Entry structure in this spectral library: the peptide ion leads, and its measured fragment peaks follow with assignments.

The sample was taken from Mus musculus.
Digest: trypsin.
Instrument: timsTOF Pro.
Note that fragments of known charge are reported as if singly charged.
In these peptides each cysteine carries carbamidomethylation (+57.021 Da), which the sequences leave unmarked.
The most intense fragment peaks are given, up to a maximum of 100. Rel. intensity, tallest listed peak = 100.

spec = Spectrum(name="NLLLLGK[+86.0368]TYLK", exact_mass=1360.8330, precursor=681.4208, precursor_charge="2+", mass=np.array([200.137, 227.172, 228.133, 260.196, 296.199, 313.219, 340.258, 341.216, 408.318, 411.293, 423.259, 426.305, 437.274, 453.343, 454.301, 522.367, 524.304, 524.374, 539.388, 550.363, 567.379, 569.794, 599.375, 621.358, 624.405, 694.448, 726.341, 727.698, 738.437, 762.436, 778.451, 796.461, 841.374, 875.526, 890.538, 908.542, 911.565, 912.411, 912.711, 922.565, 939.581, 1021.626, 1025.499, 1031.614, 1086.636, 1134.711, 1138.576, 1213.751, 1216.728, 1257.774, 1343.823, 1641.015]), intensity=np.array([6, 2, 4, 1, 3, 2, 4, 34, 1, 1, 3, 1, 2, 2, 27, 2, 7, 1, 4, 1, 9, 1, 1, 2, 3, 1, 1, 1, 13, 2, 1, 39, 6, 1, 3, 100, 2, 15, 1, 1, 2, 81, 12, 2, 1, 48, 9, 2, 1, 6, 7, 2]), label=["a2", "", "b2", "y2", "", "a3", "internal LLL", "b3", "", "", "y3", "a4", "b4-NH3", "internal LLLL", "b4", "", "y4", "", "a5", "b5-NH3", "b5", "", "", "", "b6", "", "", "", "y5", "", "", "", "", "", "y7-H2O", "y7", "", "", "", "b8-NH3", "b8", "y8", "", "", "", "y9", "", "", "", "", "", ""])
Estimated confidence: probable, 90%

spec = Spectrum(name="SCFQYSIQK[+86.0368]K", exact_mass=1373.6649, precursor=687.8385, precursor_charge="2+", mass=np.array([213.029, 304.125, 361.242, 395.135, 412.167, 472.279, 489.298, 523.197, 542.284, 602.388, 636.315, 644.322, 650.247, 773.294, 774.291, 790.367, 852.481, 868.358, 963.515, 980.538, 1005.456, 1014.435, 1047.389, 1093.566, 1110.596, 1127.606, 1228.552, 1269.613, 1321.613, 1339.631, 1357.647, 1360.643, 1374.667]), intensity=np.array([2, 4, 1, 5, 1, 1, 7, 4, 1, 5, 1, 1, 1, 1, 2, 4, 26, 3, 2, 14, 1, 2, 1, 1, 1, 24, 2, 2, 1, 2, 7, 4, 100]), label=["", "", "y2", "b3", "", "y3-NH3", "y3", "b4", "", "y4", "", "y9++", "", "b6", "", "", "y6", "b7-H2O", "y7-NH3", "y7", "", "b8", "", "", "y8-NH3", "y8", "b9", "y9-H2O", "", "", "", "", "precursor"])
Estimated confidence: probable, 90%

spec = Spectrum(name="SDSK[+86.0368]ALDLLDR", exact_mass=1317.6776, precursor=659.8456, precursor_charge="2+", mass=np.array([215.136, 226.117, 245.162, 268.153, 284.156, 286.139, 286.177, 290.146, 302.169, 329.184, 355.198, 358.155, 373.164, 373.213, 382.197, 403.233, 403.263, 427.182, 429.128, 442.263, 447.202, 458.227, 460.232, 486.218, 495.197, 499.271, 504.230, 513.231, 517.311, 547.308, 549.811, 557.255, 560.311, 575.270, 586.266, 587.321, 603.332, 604.330, 631.339, 652.353, 658.114, 661.546, 670.337, 688.349, 716.416, 726.416, 735.400, 739.833, 744.425, 748.328, 761.368, 785.357, 798.500, 803.379, 804.378, 815.460, 826.384, 828.864, 854.486, 855.509, 864.487, 879.484, 891.485, 898.467, 916.448, 917.468, 921.991, 935.507, 945.507, 950.415, 957.510, 980.484, 991.502, 1011.433, 1029.591, 1030.545, 1030.614, 1041.557, 1093.613, 1103.597, 1116.624, 1127.553, 1156.091, 1174.642, 1207.668, 1218.632, 1220.625, 1281.664, 1300.672, 1318.682, 1320.738, 1493.671]), intensity=np.array([2, 1, 1, 1, 2, 1, 1, 2, 2, 2, 2, 1, 1, 1, 1, 5, 1, 1, 1, 11, 1, 6, 2, 17, 2, 2, 6, 2, 4, 3, 5, 9, 4, 22, 2, 3, 3, 27, 38, 8, 2, 3, 9, 7, 11, 1, 2, 2, 46, 2, 3, 4, 1, 4, 4, 65, 2, 3, 1, 1, 2, 16, 2, 4, 2, 2, 1, 2, 1, 2, 2, 2, 1, 1, 12, 3, 14, 1, 11, 2, 31, 2, 1, 1, 2, 3, 1, 5, 26, 99, 100, 3]), label=["", "", "", "", "", "", "", "y2", "", "", "", "", "", "", "", "y3", "", "", "", "", "", "", "", "b4-H2O", "", "", "b4", "", "", "", "y9-H2O++", "b5-H2O", "", "b5", "", "", "", "", "y5", "", "", "", "b6-H2O", "b6", "", "y6-H2O", "", "", "y6", "", "", "b7-H2O", "", "b7", "", "y7", "", "", "", "", "", "", "", "", "", "", "", "", "", "", "", "", "", "", "y8", "", "", "", "", "", "y9", "b10-NH3", "", "", "", "", "", "", "", "precursor", "", ""])
Estimated confidence: probable, 90%

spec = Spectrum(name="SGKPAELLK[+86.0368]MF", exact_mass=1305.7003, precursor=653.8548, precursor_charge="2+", mass=np.array([233.127, 269.163, 297.125, 298.140, 312.617, 326.163, 333.174, 334.149, 347.184, 352.169, 359.144, 364.190, 391.141, 391.204, 404.199, 412.237, 440.272, 441.269, 441.305, 459.231, 478.216, 482.793, 491.771, 507.288, 511.258, 517.720, 518.967, 533.948, 540.807, 552.269, 570.285, 572.975, 573.298, 580.347, 587.321, 613.838, 624.334, 633.301, 645.341, 650.286, 661.387, 683.372, 684.370, 714.436, 737.426, 738.428, 744.396, 745.403, 768.463, 796.453, 799.482, 807.353, 809.426, 813.482, 825.472, 826.430, 852.428, 863.469, 869.466, 896.465, 897.504, 901.449, 903.537, 916.478, 917.775, 944.525, 956.443, 971.543, 982.445, 992.577, 1010.265, 1010.581, 1012.606, 1013.150, 1031.561, 1034.436, 1035.572, 1063.566, 1081.558, 1086.468, 1095.572, 1104.557, 1112.590, 1129.574, 1132.673, 1141.629, 1143.607, 1146.573, 1209.615, 1210.711, 1306.588, 1306.702, 1309.649, 1607.817, 1766.961]), intensity=np.array([1, 3, 11, 4, 2, 2, 2, 1, 3, 4, 2, 3, 2, 3, 2, 4, 3, 4, 6, 4, 3, 4, 3, 8, 14, 3, 3, 4, 4, 6, 11, 3, 4, 4, 3, 8, 4, 4, 9, 3, 4, 4, 5, 3, 5, 8, 2, 2, 4, 50, 3, 3, 4, 36, 4, 3, 2, 2, 4, 3, 2, 2, 2, 8, 2, 4, 2, 2, 3, 5, 8, 100, 8, 2, 2, 2, 4, 2, 3, 1, 3, 2, 2, 1, 2, 37, 2, 5, 5, 1, 11, 62, 5, 7, 4]), label=["", "", "y2", "internal PAE", "", "", "", "", "", "", "", "", "", "", "", "", "", "", "internal LLK[+86.0368]", "", "", "", "", "", "y3", "", "", "", "", "b6-H2O", "b6", "", "", "", "", "", "y4", "", "precursor-NH3++", "", "", "b7", "", "", "y5", "", "", "", "a8", "b8", "", "", "", "", "", "", "", "", "", "", "", "", "", "", "", "", "", "", "", "b9-H2O", "", "b9", "", "", "", "", "", "", "", "", "", "", "", "", "", "b10", "", "", "", "", "", "precursor", "", "", ""])
Estimated confidence: probable, 90%

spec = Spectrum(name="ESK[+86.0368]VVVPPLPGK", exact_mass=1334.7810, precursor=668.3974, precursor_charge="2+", mass=np.array([209.107, 228.172, 234.105, 247.140, 272.164, 282.108, 283.175, 298.212, 301.190, 304.171, 317.220, 346.185, 352.126, 383.241, 387.204, 395.194, 399.221, 402.241, 413.202, 431.215, 450.202, 454.744, 470.785, 477.232, 484.277, 484.741, 488.261, 512.271, 513.809, 516.245, 530.279, 541.332, 558.296, 570.267, 578.284, 579.765, 595.336, 608.378, 627.406, 629.350, 659.394, 689.350, 691.349, 707.443, 710.410, 728.422, 737.404, 743.427, 746.382, 760.440, 800.433, 800.956, 804.404, 806.515, 808.500, 814.202, 818.332, 852.443, 861.451, 869.371, 879.476, 887.505, 891.818, 895.491, 903.015, 905.585, 933.455, 941.482, 1005.490, 1009.507, 1017.542, 1021.490, 1022.525, 1035.602, 1036.615, 1061.570, 1063.568, 1074.501, 1086.549, 1108.535, 1113.563, 1114.584, 1115.573, 1119.718, 1151.622, 1205.604, 1220.663, 1261.611, 1301.652, 1309.710, 1335.565, 1374.697, 1470.789, 1487.791, 1536.891, 1601.872, 1684.748, 1713.947, 1801.006, 1889.033]), intensity=np.array([2, 2, 2, 3, 2, 2, 2, 4, 6, 5, 2, 2, 1, 4, 2, 4, 2, 2, 25, 16, 4, 2, 2, 3, 2, 2, 2, 12, 3, 2, 16, 4, 3, 3, 3, 3, 4, 100, 4, 9, 7, 4, 8, 37, 18, 17, 3, 2, 3, 3, 5, 4, 4, 62, 3, 3, 3, 2, 19, 2, 2, 4, 3, 2, 3, 35, 3, 1, 3, 1, 2, 2, 4, 3, 7, 7, 2, 2, 1, 2, 2, 1, 1, 18, 2, 4, 25, 9, 4, 3, 17, 15, 3, 32, 4, 26, 2, 5, 8, 20]), label=["", "", "", "", "", "", "y3-H2O", "internal VVV", "y3", "", "", "", "", "", "", "", "", "", "b3-H2O", "b3", "", "", "", "", "", "", "", "b4-H2O", "", "", "b4", "", "", "", "", "", "b11++", "y6", "", "b5", "precursor-H2O++", "", "", "y7", "b6-H2O", "b6", "", "", "", "", "", "", "", "y8", "", "", "", "", "", "", "", "", "", "", "", "y9", "", "", "", "", "", "", "", "b9", "", "", "", "", "", "", "", "", "", "y10", "", "", "", "", "", "", "", "", "", "", "", "", "", "", "", ""])
Estimated confidence: probable, 90%